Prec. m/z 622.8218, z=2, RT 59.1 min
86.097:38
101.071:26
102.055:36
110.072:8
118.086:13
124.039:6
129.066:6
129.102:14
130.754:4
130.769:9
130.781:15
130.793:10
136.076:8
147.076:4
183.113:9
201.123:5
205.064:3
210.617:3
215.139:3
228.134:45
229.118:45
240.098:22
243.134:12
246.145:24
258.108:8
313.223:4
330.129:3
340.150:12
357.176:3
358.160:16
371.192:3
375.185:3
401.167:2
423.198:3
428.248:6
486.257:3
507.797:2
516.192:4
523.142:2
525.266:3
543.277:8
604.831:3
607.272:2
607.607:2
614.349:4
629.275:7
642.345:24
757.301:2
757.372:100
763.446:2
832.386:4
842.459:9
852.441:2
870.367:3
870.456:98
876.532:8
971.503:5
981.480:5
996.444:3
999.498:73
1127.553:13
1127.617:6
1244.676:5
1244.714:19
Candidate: KLADDVDLEQV (high)
Calculated monoisotopic mass: 1243.6296 Da
Bonds covered: 8 of 10
Protein match: Transitional endoplasmic reticulum ATPase (VCP, P55072)
Location: 389-399
Precursor neutral mass: 1243.629 Da
Matched peaks: 86.097 (L/I immonium); 101.071 (Q immonium); 102.055 (E immonium); 118.086 (y1); 215.139 (internal-LE-28); 228.134 (y2-18); 229.118 (y2-17); 240.098 (internal-EQ-18); 243.134 (internal-LE); 246.145 (y2); 258.108 (internal-EQ); 313.223 (b3); 330.129 (internal-DDV); 357.176 (y3-18); 358.160 (y3-17); 371.192 (internal-LEQ); 375.185 (y3); 401.167 (internal-ADDV); 428.248 (b4); 525.266 (b5-18); 543.277 (b5); 614.349 (a6); 642.345 (b6); 757.372 (b7); 842.459 (a8); 852.441 (b8-18); 870.456 (b8); 971.503 (a9); 981.480 (b9-18); 999.498 (b9); 1127.553 (b10)

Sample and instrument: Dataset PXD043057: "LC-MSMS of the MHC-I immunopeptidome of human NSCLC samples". Sample source (organism): Homo sapiens. Sample details: material: lung tumor tissue; clinical group: non-small cell lung carcinoma; extract: MHC class I immunoprecipitation (W6/32), eluted peptides. The peptides were measured without protease digestion. Run on orbitrap.